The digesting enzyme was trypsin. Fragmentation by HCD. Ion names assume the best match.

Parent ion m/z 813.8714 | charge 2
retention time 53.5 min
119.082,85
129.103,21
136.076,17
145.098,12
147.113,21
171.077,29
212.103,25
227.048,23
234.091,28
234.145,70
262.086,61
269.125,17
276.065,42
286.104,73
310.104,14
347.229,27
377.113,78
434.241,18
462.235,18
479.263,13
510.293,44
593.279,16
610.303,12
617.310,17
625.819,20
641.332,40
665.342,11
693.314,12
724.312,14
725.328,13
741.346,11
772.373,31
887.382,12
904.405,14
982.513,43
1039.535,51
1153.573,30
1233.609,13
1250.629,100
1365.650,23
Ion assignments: 1250.629 [y11], 377.113 [b3], 234.145 [y2], 262.086 [b2], 1039.535 [y9], 510.293 [y4], 982.513 [y8], 276.065 [internal C[Carbamidomethyl]D], 641.332 [y5], 772.373 [y6], 1153.573 [y10], 234.091 [a2], 347.229 [y3], 212.103 [internal PN], 1365.650 [y12], 147.113 [y1], 129.103 [y1-H2O], 625.819 [y11++], 617.310 [y11-NH3++], 269.125 [internal PNG], 136.076 [immonium Y], 479.263 [internal PNGPL], 1233.609 [y11-NH3], 610.303 [internal PNGPLM]
Candidate sequences:
  TC[Carbamidomethyl]DPNGPLMMYISK (prob. 99%)
Mods: carbamidomethylation on C2
Mass error: +1.9 ppm
Share of listed intensity explained: 69%